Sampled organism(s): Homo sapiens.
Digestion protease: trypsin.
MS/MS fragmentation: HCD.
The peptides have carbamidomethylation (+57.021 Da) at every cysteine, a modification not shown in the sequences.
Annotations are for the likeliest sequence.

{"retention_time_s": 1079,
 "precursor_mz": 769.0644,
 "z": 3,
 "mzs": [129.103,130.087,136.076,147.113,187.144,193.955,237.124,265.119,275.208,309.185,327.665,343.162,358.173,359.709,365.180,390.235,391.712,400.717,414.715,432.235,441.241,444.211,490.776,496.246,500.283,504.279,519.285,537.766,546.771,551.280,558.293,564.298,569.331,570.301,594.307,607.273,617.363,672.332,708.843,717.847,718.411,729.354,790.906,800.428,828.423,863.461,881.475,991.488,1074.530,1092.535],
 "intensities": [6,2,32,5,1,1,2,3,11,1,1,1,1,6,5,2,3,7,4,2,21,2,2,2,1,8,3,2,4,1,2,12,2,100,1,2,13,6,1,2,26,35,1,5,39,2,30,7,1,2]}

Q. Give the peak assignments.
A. 147.113: y1 | 275.208: y2 | 390.235: y3 | 504.279: y4 | 617.363: y5 | 309.185: y5++ | 718.411: y6 | 359.709: y6++ | 881.475: y7 | 441.241: y7++ | 490.776: y8++ | 519.285: y9++ | 129.103: y1-H2O | 130.087: y1-NH3 | 863.461: y7-H2O | 432.235: y7-H2O++ | 343.162: internal LND | 358.173: internal NDK | 444.211: internal TLND | 500.283: internal LRTE | 136.076: Imm-Y

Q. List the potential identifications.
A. NYYRLRTEGDGVYTLNDKK (prob. 90%)

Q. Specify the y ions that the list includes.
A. y1, y2, y3, y4, y5, y6, y7, y8 and y9.